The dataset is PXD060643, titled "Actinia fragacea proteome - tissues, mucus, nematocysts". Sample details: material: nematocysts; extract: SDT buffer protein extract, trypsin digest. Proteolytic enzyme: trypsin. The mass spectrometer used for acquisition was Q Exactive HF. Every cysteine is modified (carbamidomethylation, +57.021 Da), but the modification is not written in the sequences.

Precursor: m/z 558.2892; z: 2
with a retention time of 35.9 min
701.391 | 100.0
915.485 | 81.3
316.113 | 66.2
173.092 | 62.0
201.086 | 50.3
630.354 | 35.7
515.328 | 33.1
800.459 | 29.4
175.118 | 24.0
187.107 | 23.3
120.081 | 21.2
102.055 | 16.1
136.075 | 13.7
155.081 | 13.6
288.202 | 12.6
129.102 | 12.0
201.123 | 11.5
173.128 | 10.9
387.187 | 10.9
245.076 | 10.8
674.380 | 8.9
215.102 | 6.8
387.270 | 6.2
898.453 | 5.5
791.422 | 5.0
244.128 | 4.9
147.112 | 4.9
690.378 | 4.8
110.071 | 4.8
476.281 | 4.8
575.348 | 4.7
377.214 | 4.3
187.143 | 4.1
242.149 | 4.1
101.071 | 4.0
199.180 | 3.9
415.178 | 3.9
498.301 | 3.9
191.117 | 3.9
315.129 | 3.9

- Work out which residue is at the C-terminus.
  Arginine (R)

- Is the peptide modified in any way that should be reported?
  None to report.

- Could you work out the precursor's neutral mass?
  1114.564 Da [(m/z − 1.00728) × 2].

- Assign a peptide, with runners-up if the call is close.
  AEDVADQVLR (99%)

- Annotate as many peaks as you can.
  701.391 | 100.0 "y6"
915.485 | 81.3 "y8"
316.113 | 66.2 "b3"
173.092 | 62.0 "a2"
201.086 | 50.3 "b2"
630.354 | 35.7 "y5"
515.328 | 33.1 "y4"
800.459 | 29.4 "y7"
175.118 | 24.0 "y1"
187.107 | 23.3 "internal DV-CO"
120.081 | 21.2 "?"
102.055 | 16.1 "imm E"
136.075 | 13.7 "?"
155.081 | 13.6 "?"
288.202 | 12.6 "y2"
129.102 | 12.0 "?"
201.123 | 11.5 "?"
173.128 | 10.9 "?"
387.187 | 10.9 "a4"
245.076 | 10.8 "internal ED"
674.380 | 8.9 "?"
215.102 | 6.8 "internal DV"
387.270 | 6.2 "y3"
898.453 | 5.5 "y8-NH3"
791.422 | 5.0 "?"
244.128 | 4.9 "?"
147.112 | 4.9 "?"
690.378 | 4.8 "?"
110.071 | 4.8 "?"
476.281 | 4.8 "?"
575.348 | 4.7 "?"
377.214 | 4.3 "?"
187.143 | 4.1 "?"
242.149 | 4.1 "?"
101.071 | 4.0 "imm Q"
199.180 | 3.9 "?"
415.178 | 3.9 "b4"
498.301 | 3.9 "y4-NH3"
191.117 | 3.9 "?"
315.129 | 3.9 "internal ADQ"

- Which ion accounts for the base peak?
  m/z 701.391 represents y6, namely the last 6 residues (ADQVLR), charge 1+.

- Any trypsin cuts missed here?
  The peptide contains none.

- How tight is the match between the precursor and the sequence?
  The m/z calculates to 558.2882, so the error is +1.8 ppm.